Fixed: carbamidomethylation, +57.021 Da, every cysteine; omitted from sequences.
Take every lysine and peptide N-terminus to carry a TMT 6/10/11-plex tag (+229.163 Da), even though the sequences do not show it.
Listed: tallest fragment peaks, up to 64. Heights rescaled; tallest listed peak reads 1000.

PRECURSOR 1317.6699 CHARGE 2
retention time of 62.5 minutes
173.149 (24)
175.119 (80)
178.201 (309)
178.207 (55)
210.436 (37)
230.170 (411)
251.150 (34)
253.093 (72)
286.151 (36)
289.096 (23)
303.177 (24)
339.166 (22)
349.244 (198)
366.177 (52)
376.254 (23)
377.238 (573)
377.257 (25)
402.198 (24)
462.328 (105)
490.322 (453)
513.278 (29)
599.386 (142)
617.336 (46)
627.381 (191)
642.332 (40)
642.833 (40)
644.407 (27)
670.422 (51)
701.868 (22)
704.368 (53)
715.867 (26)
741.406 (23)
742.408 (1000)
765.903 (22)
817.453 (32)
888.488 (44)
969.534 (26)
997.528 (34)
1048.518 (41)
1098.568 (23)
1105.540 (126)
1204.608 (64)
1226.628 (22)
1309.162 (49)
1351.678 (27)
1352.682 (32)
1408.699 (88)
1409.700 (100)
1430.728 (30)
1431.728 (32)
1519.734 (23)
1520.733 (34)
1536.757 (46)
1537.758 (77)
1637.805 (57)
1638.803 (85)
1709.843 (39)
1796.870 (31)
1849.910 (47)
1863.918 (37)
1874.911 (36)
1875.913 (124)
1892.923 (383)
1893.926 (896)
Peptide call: FLHDPSATQGFVGCALSSNIQR (99%)
Mods: only the fixed ones; Formula: C112[13C]4H181N32[15N]O35S; Monoisotopic mass: 2633.3223 Da; Bonds covered: 17 of 21; Precursor neutral mass: 2633.325 Da
Fragment annotation:
- 175.119: y1
- 303.177: y2
- 617.336: y5
- 704.368: y6
- 817.453: y7
- 888.488: y8
- 1048.518: y9
- 1105.540: y10
- 1204.608: y11
- 1351.678: y12
- 1408.699: y13
- 1536.757: y14
- 1637.805: y15
- 1892.923: y18
- 377.238: b1
- 490.322: b2
- 627.381: b3
- 742.408: b4
- 997.528: b7
- 1098.568: b8
- 1226.628: b9
- 1430.728: b11
- 715.867: b11^2
- 286.151: y2-NH3
- 513.278: y4-NH3
- 1519.734: y14-NH3
- 1874.911: y18-H2O
- 1875.913: y18-NH3
- 349.244: a1
- 462.328: a2
- 599.386: a3
- 969.534: a7
- 1309.162: parent-NH3^2
- 251.150: internal LH
- 253.093: internal HD
- 289.096: internal GCA
- 366.177: internal LHD
- 402.198: internal LSSN
- 230.170: whole tag
- 1352.682: y12+i
- 1409.700: y13+i
- 1431.728: b11+i
- 1520.733: y14-NH3+i
- 1537.758: y14+i
- 1638.803: y15+i

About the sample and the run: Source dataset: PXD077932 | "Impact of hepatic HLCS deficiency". Taxonomy: Mus musculus. Protein digestion was performed with trypsin. How were the spectra acquired? On Orbitrap Fusion Lumos, using HCD.